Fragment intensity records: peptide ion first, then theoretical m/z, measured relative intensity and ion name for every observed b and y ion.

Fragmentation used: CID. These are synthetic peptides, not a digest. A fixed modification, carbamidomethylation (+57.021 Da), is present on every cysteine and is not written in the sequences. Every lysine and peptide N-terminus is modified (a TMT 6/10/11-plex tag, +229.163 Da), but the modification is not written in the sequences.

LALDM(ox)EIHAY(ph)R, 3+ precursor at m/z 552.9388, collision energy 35
175.119 / 2 (y1)
209.578 / 2 (y2^2+)
313.626 / 64 (y4^2+)
343.254 / 4 (b1)
370.168 / 31 (y5^2+)
414.291 / 11 (b2)
418.149 / 21 (y2)
434.689 / 2 (y6^2+)
489.186 / 66 (y3)
508.207 / 59 (y7^2+)
527.375 / 26 (b3)
565.720 / 3 (y8^2+)
584.815 / 22 (b8^2+)
620.334 / 7 (b9^2+)
622.263 / 2 (y9^2+)
626.245 / 100 (y4)
642.402 / 82 (b4)
657.781 / 5 (y10^2+)
739.329 / 14 (y5)
741.849 / 7 (b10^2+)
789.438 / 8 (b5)
868.371 / 2 (y6)
918.480 / 36 (b6)
1031.564 / 15 (b7)

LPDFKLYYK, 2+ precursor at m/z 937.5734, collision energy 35
343.254 / 16 (b1)
376.276 / 5 (y1)
530.334 / 1 (b5^2+)
539.339 / 9 (y2)
555.334 / 29 (b3)
586.876 / 4 (y5^2+)
660.410 / 63 (y6^2+)
668.407 / 4 (b7^2+)
702.402 / 10 (y3)
717.924 / 2 (y7^2+)
749.939 / 3 (b8^2+)
766.450 / 100 (y8^2+)
815.486 / 11 (y4)
1059.660 / 9 (b5)
1172.744 / 12 (y5)
1319.813 / 42 (y6)
1335.808 / 8 (b7)
1434.840 / 2 (y7)
1498.871 / 8 (b8)
1531.892 / 65 (y8)

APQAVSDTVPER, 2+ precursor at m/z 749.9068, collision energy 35
301.207 / 24 (b1)
401.214 / 12 (y3)
500.283 / 4 (y4)
526.319 / 6 (b3)
597.356 / 11 (b4)
599.807 / 6 (y11^2+)
601.330 / 98 (y5)
696.424 / 14 (b5)
716.357 / 5 (y6)
783.456 / 4 (b6)
803.389 / 15 (y7)
898.483 / 79 (b7)
902.458 / 11 (y8)
973.495 / 14 (y9)
999.531 / 9 (b8)
1098.599 / 20 (b9)
1101.553 / 3 (y10)
1198.606 / 100 (y11)
1324.695 / 10 (b11)